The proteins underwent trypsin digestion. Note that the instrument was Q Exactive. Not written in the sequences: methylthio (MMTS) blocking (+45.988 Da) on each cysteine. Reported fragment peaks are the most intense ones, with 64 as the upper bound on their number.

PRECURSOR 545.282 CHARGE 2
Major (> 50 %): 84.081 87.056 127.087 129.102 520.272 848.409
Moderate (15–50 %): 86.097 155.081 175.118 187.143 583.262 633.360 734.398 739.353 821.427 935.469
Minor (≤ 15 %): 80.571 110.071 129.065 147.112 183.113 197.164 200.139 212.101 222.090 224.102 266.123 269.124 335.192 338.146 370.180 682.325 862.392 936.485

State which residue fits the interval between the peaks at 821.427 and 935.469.
The residue mass of asparagine (N) is 114.043, which matches the gap of 114.042.

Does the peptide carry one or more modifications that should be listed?
No modifications to list.

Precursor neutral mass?
Neutral mass: 1088.549 Da; formula: (m/z − 1.00728) × 2.

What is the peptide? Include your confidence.
1. GPNSTIGGASTK (99%)

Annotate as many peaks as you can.
84.081  Imm-K-17
86.097  Imm-L/I
87.056  Imm-N
127.087  a2
129.065  internal GA
129.102  y1-18
147.112  y1
155.081  b2
212.101  internal PN
269.124  b3
335.192  y3
338.146  b4-18
520.272  y6
633.360  y7
734.398  y8
821.427  y9
935.469  y10

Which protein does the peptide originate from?
Protein PAL1 (PAL1, Q05518), residues 280 to 291.